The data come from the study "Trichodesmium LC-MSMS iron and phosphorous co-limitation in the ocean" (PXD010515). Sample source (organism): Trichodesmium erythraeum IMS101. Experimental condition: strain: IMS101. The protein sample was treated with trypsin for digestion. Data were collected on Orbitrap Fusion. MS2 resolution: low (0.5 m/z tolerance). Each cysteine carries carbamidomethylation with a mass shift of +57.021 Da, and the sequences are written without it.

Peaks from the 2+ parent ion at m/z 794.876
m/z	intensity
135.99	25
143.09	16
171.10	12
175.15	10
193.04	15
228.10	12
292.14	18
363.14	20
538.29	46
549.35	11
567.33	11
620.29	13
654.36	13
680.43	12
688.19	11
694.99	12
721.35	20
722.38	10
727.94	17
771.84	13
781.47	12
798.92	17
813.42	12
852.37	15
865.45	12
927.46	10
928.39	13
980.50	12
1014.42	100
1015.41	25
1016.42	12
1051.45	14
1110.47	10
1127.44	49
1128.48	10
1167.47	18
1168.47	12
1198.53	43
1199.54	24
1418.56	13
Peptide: AVGYAISNCDSLYR
P(correct): 99%
Not ruled out: none found
Theoretical neutral mass: 1587.7351 Da; Backbone bonds with an ion: 9 of 13; Species: Trichodesmium erythraeum; Residues whose order the peaks leave open: A1-V2, C9-D10, S11-Y13
Annotation:
135.99 immonium Y
143.09 a2
171.10 b2
175.15 y1
228.10 b3
363.14 a4
538.29 y4
813.42 y6
927.46 y7
1014.42 y8
1015.41 y8 isotope
1051.45 b10
1110.47 y9-NH3 or a11
1127.44 y9
1128.48 y9 isotope
1198.53 y10
1199.54 y10 isotope
1418.56 y12